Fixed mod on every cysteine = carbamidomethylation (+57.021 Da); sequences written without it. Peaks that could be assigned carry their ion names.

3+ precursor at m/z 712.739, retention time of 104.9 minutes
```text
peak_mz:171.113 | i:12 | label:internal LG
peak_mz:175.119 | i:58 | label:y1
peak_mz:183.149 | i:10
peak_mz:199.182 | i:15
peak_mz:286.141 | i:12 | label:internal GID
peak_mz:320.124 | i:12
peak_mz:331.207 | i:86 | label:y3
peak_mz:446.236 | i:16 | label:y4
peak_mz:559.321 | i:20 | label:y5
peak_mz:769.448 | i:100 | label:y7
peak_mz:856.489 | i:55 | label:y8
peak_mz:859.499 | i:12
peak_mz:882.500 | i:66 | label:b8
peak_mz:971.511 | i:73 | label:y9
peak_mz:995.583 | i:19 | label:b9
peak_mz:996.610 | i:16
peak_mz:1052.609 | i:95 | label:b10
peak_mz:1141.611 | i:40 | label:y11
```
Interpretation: GAELREILLGIDSPLIDGVR
Match probability: 99%
Molecular formula: C94H162N26O30 | Calculated monoisotopic mass: 2135.1950 Da | Share of listed intensity explained: 91% | Backbone bonds with an ion: 10 of 19 | Precursor neutral mass: 2135.195 Da | Order not shown by the fragments: G1-L8, P14-L15, G18-V19

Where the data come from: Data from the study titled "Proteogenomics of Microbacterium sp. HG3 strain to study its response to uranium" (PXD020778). The sample derives from Microbacterium sp. Conditions of this sample: strain: HG3. Proteins were cut into peptides with trypsin. The peptides were measured on Q Exactive HF.